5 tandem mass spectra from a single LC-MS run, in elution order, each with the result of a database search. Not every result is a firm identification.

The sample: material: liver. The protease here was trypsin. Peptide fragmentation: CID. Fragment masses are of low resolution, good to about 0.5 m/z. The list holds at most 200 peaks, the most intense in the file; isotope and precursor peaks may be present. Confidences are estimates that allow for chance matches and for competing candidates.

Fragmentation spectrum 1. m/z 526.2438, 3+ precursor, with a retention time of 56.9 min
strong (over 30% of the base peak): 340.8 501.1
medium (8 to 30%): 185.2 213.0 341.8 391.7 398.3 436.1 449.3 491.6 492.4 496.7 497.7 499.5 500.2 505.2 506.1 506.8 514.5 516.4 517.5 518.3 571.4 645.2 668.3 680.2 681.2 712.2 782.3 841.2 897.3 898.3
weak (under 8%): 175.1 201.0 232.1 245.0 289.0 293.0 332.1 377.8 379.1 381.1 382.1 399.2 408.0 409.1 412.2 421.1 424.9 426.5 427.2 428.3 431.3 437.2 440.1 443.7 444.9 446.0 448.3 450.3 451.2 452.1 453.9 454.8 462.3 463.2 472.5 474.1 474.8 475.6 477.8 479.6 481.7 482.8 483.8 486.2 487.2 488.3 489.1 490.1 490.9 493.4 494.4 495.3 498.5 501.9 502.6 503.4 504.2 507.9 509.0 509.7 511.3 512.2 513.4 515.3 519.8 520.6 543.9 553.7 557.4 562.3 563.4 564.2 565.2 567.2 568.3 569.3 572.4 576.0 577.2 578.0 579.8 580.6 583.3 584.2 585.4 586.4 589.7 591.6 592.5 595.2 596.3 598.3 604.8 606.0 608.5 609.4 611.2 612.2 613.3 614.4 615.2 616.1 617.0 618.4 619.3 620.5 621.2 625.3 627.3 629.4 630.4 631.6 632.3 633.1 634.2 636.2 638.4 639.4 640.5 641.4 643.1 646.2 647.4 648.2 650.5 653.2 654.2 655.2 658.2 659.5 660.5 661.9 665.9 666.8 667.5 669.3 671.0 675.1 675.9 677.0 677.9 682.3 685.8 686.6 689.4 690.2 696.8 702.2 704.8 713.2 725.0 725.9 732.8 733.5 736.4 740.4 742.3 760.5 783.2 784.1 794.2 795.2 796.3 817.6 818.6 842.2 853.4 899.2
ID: (+57.02)-RFEYEDPFFNR (tentative); or RFE(+57.02)YEDPFFNR (speculative)
Marked peaks (best match):
340.8	y5 2+
449.3	b6 2+
398.3	y6 2+
680.2	y5
897.3	b6
898.3	b6 isotope
681.2	y5 isotope
436.1	y3
645.2	b9 2+
391.7	b5 2+
782.3	b5
571.4	b8 2+
583.3	y4
437.2	y3 isotope
783.2	b5 isotope
584.2	y4 isotope

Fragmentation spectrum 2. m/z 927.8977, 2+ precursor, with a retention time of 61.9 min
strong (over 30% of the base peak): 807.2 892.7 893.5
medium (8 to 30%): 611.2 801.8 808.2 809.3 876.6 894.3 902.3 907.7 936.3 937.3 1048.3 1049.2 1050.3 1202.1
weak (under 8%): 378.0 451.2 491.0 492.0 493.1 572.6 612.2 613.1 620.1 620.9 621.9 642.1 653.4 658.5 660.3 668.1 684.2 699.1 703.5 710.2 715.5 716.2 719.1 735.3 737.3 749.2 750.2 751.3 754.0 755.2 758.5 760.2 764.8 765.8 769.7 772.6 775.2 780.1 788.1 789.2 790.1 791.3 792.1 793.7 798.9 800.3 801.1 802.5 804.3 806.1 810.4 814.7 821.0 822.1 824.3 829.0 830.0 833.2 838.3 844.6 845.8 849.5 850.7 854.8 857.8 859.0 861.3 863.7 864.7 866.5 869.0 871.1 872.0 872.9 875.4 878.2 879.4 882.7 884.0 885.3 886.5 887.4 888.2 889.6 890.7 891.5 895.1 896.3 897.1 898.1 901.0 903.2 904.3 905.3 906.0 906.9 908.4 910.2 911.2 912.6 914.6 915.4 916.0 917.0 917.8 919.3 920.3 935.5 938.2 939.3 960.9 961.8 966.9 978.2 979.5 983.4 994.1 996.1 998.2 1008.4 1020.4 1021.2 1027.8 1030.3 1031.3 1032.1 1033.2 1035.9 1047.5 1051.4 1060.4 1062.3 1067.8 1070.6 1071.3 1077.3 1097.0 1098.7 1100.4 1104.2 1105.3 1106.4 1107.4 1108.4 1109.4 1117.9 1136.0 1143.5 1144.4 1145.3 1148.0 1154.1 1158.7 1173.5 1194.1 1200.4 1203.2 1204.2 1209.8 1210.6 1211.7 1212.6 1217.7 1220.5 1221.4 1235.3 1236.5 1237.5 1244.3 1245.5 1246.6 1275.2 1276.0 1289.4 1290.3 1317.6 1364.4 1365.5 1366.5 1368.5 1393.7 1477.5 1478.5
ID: (+57.02)-C(+57.02)C(+57.02)LEEGLEPVC(+57.02)FER (fair)
Marked peaks:
807.2	y6
808.2	y6 isotope
1048.3	b8
1049.2	b8 isotope
936.3	y7
611.2	y4
749.2	b5
1106.4	y9
806.1	b6
620.1	b4
750.2	b5 isotope
612.2	y4 isotope
1244.3	b10
491.0	b3
1364.4	y11
1365.5	y11 isotope
451.2	y3
1245.5	b10 isotope
492.0	b3 isotope

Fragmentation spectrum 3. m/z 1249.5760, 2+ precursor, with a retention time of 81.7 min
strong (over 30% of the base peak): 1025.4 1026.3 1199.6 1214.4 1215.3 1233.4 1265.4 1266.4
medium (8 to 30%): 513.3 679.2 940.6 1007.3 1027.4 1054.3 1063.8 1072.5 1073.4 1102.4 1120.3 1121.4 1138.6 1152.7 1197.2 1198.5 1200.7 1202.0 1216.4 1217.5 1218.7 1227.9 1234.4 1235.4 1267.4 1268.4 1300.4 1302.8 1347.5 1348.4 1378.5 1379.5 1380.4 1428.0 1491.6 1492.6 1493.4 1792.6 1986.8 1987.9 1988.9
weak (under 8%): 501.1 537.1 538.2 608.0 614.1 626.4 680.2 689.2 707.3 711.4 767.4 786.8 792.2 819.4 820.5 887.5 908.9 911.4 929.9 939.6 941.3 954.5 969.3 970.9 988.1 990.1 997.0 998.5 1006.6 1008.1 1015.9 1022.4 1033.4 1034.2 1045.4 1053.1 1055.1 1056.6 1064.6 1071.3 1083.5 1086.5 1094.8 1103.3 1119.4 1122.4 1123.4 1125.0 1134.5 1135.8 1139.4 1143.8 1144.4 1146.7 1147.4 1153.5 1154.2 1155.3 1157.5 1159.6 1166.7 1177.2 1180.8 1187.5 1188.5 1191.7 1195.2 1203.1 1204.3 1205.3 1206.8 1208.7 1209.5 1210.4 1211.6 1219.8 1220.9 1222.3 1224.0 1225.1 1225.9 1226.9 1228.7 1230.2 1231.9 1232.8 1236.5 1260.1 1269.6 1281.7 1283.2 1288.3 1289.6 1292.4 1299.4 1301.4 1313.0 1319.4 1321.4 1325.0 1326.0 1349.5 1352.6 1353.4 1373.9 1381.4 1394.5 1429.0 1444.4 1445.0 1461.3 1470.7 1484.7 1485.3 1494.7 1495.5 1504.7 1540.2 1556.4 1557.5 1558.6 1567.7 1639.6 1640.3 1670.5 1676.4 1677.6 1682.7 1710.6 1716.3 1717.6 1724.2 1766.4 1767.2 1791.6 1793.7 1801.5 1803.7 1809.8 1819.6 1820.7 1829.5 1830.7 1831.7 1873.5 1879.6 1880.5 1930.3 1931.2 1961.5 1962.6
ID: DDEFLSN(+0.98)GQLLPDNFIAAC(+57.02)TEK (good); or DDEFLSNGQ(+0.98)LLPDNFIAAC(+57.02)TEK (speculative)
Marked peaks (best match):
1265.4	y11
1233.4	b11
1234.4	b11 isotope
1378.5	y12
1379.5	y12 isotope
1120.3	b10
679.2	y6
1102.4	b10-H2O
1007.3	b9
1121.4	b10 isotope
1491.6	y13
537.1	y4
1008.1	b9 isotope
707.3	b6
1820.7	b16 isotope
1819.6	b16
792.2	y7
680.2	y6 isotope
538.2	y4 isotope
990.1	b9-NH3
689.2	b6-H2O

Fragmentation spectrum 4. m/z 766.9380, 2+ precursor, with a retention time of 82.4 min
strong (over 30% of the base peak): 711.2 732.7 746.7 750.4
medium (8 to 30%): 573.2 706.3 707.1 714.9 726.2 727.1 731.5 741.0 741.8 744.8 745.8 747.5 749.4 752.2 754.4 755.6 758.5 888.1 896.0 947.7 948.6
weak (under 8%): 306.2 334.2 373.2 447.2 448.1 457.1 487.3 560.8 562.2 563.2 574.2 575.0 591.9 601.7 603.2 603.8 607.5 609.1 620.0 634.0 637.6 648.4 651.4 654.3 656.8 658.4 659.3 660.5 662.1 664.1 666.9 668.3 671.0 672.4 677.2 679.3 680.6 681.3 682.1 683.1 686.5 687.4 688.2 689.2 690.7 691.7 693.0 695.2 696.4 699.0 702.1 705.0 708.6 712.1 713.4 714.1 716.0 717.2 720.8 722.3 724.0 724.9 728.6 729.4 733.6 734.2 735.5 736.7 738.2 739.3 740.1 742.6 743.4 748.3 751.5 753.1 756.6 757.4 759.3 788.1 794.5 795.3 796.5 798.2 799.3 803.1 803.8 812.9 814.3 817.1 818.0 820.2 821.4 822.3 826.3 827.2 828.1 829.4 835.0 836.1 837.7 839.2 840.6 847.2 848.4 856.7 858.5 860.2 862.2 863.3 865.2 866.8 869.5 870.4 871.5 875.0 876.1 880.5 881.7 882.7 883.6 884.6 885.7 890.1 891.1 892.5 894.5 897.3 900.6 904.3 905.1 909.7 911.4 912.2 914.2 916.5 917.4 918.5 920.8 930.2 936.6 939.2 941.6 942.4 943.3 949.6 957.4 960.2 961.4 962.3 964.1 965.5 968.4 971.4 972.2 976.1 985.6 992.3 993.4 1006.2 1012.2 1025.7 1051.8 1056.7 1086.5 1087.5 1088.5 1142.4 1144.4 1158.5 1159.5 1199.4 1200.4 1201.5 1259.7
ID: (+57.02)-IYIDDGLISLVVR (tentative)
Marked peaks:
706.3	a6
573.2	y5
686.5	y6
829.4	b7-H2O
677.2	b5
734.2	b6
574.2	y5 isotope
306.2	a2
687.4	y6 isotope
334.2	b2
562.2	b4
1259.7	b11
447.2	b3

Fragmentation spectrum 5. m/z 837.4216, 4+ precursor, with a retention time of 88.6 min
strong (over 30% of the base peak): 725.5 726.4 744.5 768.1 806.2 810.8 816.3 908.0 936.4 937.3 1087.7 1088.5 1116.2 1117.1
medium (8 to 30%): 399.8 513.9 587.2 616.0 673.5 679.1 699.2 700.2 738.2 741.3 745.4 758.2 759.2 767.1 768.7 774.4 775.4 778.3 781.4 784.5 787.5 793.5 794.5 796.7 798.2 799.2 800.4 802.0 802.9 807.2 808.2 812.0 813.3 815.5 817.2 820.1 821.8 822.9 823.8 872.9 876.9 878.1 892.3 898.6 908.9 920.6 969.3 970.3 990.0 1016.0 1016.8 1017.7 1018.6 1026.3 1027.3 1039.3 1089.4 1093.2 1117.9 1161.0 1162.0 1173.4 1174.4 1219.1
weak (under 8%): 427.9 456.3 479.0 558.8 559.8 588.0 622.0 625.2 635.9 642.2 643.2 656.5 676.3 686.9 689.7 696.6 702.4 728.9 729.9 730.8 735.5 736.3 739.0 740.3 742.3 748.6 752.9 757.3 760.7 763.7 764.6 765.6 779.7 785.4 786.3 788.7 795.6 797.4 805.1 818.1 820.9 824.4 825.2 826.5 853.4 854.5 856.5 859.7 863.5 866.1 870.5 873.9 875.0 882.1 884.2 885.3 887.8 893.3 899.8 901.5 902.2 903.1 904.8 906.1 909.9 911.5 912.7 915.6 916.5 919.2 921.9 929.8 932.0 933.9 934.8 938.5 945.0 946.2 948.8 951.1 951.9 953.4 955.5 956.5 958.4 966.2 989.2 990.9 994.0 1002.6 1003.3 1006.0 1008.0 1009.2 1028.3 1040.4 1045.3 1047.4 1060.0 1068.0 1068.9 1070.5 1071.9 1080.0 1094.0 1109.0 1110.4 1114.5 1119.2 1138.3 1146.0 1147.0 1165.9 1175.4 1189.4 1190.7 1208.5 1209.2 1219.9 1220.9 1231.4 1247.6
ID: (+57.02)-RAEDGIVLDFPVYPTFPQDFHEVEDLIK (speculative)
Marked peaks:
1087.7	y18 2+
725.5	y18 3+
908.0	y15 2+
815.5	b14 2+
699.2	b6
781.4	b7-NH3
513.9	b9 2+
399.8	b7 2+
767.1	b13 2+
1161.0	y19 2+
911.5	b8